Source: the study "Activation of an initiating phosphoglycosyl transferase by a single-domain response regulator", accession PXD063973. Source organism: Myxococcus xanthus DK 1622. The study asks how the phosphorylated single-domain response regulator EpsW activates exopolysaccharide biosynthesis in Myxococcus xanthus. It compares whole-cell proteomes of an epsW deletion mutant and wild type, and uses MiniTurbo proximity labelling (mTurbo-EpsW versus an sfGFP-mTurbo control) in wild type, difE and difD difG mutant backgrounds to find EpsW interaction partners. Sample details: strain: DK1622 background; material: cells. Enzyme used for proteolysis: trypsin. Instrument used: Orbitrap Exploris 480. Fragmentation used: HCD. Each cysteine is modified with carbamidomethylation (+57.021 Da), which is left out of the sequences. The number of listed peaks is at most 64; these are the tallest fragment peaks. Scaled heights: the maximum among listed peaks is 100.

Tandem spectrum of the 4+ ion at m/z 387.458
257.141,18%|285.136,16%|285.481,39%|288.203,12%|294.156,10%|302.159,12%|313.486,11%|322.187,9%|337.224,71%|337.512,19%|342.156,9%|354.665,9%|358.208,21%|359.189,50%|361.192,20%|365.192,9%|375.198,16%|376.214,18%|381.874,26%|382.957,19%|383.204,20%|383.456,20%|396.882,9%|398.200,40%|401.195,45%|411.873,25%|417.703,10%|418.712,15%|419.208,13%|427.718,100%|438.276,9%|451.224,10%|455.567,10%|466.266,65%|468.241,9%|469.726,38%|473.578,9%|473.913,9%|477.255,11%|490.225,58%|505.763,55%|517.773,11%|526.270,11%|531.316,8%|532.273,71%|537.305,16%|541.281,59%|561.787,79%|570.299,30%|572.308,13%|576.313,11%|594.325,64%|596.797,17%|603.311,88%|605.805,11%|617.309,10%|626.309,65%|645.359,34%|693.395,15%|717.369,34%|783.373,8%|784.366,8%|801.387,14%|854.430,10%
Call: QLLE(-h2o)AGVHFGHQTK (confidence 0.85)
Share of listed intensity explained: 59%
Bonds covered: 8 of 13
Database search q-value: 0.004
Observed mass: 1545.803 Da
Annotated peaks:
y4 2+: 257.141
internal HF: 285.136
y7 3+: 285.481
internal GVH: 294.156
b3-H2O: 337.224
y9 3+: 337.512
internal HFG: 342.156
y3-H2O: 358.208
y6 2+: 359.189
y10 3+: 361.192
internal AGVH: 365.192
prec-H2O 4+: 382.957
prec-NH3 4+: 383.204
prec-NH3 4+ isotope: 383.456
y11 3+: 398.200
y7-H2O 2+: 418.712
y7-NH3 2+: 419.208
y7 2+: 427.718
b4: 466.266
y8-H2O 2+: 468.241
y8 2+: 477.255
y9 2+: 505.763
b10 2+: 517.773
y10-H2O 2+: 532.273
b5: 537.305
y10 2+: 541.281
y5: 570.299
b6-H2O: 576.313
b6: 594.325
y11 2+: 596.797
b7: 693.395
y6: 717.369
y7: 854.430